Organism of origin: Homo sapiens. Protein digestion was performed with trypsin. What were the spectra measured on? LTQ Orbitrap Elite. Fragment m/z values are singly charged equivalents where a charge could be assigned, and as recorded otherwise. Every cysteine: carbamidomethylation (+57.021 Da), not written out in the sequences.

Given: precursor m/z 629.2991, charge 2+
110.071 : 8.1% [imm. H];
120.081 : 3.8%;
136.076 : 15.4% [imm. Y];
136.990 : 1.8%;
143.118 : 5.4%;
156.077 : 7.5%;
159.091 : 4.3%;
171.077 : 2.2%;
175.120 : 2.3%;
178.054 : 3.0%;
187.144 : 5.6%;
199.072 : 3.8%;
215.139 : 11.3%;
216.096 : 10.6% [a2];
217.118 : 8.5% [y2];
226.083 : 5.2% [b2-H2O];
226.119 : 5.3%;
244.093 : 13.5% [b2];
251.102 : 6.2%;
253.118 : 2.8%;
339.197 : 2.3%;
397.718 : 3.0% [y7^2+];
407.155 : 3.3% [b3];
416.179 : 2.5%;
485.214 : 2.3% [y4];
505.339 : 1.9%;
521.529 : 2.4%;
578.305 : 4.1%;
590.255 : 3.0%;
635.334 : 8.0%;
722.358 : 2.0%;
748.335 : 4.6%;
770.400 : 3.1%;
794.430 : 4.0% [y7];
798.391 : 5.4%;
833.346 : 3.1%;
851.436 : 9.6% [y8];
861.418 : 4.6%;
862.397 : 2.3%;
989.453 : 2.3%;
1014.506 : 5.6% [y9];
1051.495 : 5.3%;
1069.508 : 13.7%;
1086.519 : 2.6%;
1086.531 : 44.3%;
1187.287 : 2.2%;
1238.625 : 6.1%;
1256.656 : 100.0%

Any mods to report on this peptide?
No, none to report.

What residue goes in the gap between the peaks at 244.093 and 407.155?
Difference 163.062, in line with tyrosine (Y) (residue mass 163.063).

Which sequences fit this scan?
NEYGPVLHMPT [99%]

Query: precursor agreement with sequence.
Calc. m/z 629.3003, error -1.8 ppm.

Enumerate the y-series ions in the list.
y2, y4, y7, y8 and y9.